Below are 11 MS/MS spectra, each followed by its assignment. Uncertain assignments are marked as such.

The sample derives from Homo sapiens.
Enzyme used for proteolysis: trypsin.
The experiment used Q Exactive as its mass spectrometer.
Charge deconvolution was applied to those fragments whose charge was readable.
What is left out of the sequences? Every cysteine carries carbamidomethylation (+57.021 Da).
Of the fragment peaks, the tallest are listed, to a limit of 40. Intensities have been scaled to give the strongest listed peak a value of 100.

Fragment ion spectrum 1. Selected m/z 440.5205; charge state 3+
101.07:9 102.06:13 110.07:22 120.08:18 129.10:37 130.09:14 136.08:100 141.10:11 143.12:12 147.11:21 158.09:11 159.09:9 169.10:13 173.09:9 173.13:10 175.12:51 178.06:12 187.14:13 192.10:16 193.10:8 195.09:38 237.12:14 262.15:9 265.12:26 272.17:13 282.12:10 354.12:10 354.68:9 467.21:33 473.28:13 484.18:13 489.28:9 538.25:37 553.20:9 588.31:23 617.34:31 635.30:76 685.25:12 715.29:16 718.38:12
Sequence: unknown

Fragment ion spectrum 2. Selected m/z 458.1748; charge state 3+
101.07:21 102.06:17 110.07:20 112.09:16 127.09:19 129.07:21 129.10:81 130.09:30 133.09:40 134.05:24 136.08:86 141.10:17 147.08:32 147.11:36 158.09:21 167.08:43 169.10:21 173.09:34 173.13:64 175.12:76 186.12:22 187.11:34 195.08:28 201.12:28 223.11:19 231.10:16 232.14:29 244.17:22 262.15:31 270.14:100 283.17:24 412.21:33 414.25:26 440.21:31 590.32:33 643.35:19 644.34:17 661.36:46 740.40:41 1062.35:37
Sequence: no confident match

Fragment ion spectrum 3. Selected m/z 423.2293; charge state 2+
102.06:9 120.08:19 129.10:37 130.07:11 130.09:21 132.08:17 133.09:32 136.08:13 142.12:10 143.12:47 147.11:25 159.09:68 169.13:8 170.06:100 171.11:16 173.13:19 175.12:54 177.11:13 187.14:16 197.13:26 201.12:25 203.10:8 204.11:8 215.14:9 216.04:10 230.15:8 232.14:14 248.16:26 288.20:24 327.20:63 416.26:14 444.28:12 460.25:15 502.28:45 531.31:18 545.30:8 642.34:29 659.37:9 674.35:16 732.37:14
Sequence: LTEPMVR
Probability: 0.75
Ion assignments:
m/z 175.12: y1
m/z 502.28: y4
m/z 732.37: y6
m/z 215.14: b2
m/z 197.13: b2-H2O
m/z 187.14: a2
m/z 102.06: imm. E

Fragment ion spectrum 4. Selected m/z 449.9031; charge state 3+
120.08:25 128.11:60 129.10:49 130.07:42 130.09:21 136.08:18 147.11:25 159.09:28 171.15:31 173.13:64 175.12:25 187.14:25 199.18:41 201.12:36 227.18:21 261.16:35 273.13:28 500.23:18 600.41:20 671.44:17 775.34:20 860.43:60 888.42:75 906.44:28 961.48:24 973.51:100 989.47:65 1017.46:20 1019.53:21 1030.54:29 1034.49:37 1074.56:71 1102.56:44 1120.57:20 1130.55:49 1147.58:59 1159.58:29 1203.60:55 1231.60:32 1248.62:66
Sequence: QVDIVITCTGNK
Probability: 0.55
Ion assignments:
m/z 147.11: y1
m/z 261.16: y2
m/z 1120.57: y10
m/z 1030.54: b9
m/z 129.10: y1-H2O
m/z 130.09: y1-NH3
m/z 1102.56: y10-H2O

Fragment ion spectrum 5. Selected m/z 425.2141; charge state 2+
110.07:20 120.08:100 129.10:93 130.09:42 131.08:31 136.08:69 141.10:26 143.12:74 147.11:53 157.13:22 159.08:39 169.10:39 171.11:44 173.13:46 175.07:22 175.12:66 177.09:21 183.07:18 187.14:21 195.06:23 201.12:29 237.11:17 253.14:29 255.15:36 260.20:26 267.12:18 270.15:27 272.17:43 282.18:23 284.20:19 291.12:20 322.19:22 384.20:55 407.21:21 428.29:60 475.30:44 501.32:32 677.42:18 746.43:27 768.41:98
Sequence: no confident match

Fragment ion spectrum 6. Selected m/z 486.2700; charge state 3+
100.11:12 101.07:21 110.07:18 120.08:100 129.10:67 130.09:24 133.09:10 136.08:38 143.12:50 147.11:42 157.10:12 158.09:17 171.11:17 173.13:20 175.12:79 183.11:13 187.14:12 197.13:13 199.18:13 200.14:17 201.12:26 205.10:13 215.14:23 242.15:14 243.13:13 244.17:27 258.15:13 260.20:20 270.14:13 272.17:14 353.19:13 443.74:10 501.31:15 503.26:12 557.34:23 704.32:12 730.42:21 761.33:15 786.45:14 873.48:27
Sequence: none found

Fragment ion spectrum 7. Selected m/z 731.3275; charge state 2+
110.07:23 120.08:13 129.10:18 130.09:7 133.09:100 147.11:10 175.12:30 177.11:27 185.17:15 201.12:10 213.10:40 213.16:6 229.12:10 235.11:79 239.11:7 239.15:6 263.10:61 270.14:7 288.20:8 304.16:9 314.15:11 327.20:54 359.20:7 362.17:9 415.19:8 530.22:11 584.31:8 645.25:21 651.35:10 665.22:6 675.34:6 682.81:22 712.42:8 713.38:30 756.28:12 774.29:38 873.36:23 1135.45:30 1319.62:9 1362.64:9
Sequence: unidentified

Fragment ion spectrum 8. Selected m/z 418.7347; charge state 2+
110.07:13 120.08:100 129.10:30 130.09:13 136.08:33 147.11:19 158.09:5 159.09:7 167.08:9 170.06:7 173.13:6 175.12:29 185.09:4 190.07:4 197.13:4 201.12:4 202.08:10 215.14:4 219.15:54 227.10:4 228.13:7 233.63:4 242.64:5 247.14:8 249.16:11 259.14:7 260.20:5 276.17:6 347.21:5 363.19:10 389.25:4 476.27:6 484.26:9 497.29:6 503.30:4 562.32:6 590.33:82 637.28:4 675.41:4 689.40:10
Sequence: FVSNITR
Probability: 0.95
Ion assignments:
m/z 175.12: y1
m/z 276.17: y2
m/z 389.25: y3
m/z 503.30: y4
m/z 590.33: y5
m/z 689.40: y6
m/z 247.14: b2
m/z 158.09: y1-NH3
m/z 259.14: y2-NH3
m/z 219.15: a2
m/z 197.13: IT-H2O internal
m/z 202.08: SN internal
m/z 215.14: IT internal
m/z 228.13: NI internal
m/z 120.08: imm. F

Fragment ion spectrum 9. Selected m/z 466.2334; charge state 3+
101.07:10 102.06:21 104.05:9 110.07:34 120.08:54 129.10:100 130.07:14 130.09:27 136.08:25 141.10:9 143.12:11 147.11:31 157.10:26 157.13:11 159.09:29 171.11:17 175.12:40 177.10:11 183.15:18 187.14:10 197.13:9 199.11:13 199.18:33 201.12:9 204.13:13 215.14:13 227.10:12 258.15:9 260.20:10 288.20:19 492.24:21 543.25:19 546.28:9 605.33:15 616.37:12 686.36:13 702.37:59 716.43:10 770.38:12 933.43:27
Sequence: KGDGGALGGGEEPPR
Probability: 0.50
Other candidates: TSQLGDSPFYPGK, 0.05
The fragments do not clearly separate these candidates.
Ion assignments for the first candidate:
m/z 175.12: y1
m/z 770.38: b10
m/z 102.06: imm. E

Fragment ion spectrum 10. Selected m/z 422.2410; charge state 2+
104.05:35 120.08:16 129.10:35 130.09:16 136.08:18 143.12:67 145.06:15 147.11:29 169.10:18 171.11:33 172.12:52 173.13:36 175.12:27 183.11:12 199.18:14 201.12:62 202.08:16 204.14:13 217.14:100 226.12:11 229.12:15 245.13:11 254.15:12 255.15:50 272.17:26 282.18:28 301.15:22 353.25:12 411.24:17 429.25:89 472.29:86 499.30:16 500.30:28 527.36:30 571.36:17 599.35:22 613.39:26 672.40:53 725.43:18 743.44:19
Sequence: not identified

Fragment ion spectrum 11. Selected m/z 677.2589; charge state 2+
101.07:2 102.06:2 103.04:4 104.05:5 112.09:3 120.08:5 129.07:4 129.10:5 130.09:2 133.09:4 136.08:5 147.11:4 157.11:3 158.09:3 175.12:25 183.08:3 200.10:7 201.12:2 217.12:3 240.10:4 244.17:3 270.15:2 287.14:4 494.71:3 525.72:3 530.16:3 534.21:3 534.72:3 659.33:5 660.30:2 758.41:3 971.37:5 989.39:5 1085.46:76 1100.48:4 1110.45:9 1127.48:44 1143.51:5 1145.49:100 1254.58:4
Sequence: no confident match